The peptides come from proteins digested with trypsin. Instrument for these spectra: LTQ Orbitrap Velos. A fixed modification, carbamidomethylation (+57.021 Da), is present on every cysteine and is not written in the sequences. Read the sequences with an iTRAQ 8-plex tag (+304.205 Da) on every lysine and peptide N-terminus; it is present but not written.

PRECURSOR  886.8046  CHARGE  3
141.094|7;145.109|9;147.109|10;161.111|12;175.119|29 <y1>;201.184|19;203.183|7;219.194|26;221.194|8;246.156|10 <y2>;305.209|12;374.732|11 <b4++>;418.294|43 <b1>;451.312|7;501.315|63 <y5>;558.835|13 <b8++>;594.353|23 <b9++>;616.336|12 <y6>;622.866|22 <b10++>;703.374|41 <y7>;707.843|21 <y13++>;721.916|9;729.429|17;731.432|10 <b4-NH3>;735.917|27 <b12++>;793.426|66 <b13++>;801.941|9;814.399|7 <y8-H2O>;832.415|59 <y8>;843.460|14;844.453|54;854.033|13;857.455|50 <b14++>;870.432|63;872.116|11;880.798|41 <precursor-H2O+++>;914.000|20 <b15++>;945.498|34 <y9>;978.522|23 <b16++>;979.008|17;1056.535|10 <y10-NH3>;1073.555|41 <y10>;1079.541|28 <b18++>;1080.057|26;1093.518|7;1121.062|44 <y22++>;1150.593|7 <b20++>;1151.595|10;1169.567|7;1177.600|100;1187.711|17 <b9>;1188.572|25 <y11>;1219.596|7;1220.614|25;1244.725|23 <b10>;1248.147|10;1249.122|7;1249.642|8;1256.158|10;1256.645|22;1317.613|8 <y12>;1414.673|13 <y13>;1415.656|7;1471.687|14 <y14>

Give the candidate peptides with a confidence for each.
ISSRPVATAGPEDQLESDAALAR - secure